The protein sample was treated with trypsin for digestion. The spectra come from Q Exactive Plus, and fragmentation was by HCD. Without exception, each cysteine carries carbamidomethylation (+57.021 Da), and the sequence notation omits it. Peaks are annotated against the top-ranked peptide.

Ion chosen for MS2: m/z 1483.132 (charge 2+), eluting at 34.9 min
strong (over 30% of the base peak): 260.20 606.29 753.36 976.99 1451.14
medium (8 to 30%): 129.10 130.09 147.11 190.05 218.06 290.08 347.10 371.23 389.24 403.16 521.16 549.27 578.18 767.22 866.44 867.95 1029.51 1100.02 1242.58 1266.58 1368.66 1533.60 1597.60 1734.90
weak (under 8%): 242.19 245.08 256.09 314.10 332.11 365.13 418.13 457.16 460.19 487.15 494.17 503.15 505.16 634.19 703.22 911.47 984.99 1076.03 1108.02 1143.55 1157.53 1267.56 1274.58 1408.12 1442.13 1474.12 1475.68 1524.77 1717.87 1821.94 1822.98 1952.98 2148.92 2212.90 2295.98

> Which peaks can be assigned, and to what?
129.10 y1-H2O
130.09 y1-NH3
147.11 y1
218.06 internal GC
242.19 y2-H2O
245.08 internal ED
260.20 y2
290.08 internal CE
314.10 internal EDS-H2O
332.11 internal EDS
347.10 internal GCE
365.13 internal FGC
371.23 y3-H2O
389.24 y3
403.16 internal CEL
418.13 b3
460.19 internal GCEL
487.15 b4-H2O
494.17 internal FGCE
505.16 b4
549.27 y4
606.29 y5
634.19 b5-H2O
703.22 b6-CH4SO
753.36 y6
767.22 b6
866.44 y7
867.95 y14(2+)
911.47 y15(2+)
976.99 y16(2+)
1029.51 y8
1100.02 y18(2+)
1143.55 y9
1157.53 y19(2+)
1242.58 y21-CH4SO(2+)
1274.58 y21(2+)
1368.66 y11
1451.14 prec-CH4SO(2+)
1474.12 prec-H2O(2+)
1524.77 y12
1533.60 b13-CH4SO
1597.60 b13
1717.87 y14-NH3
1734.90 y14
1821.94 y15
1952.98 y16
2212.90 b18
2295.98 b19-CH4SO

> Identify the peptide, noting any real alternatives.
[Acetyl]-MEDSM[Oxidation]DMDMSPLRPQNYLFGCELK (85%); or [Acetyl]-M[Oxidation]EDSMDMDMSPLRPQNYLFGCELK (10%)
These differ only in where the modification sits.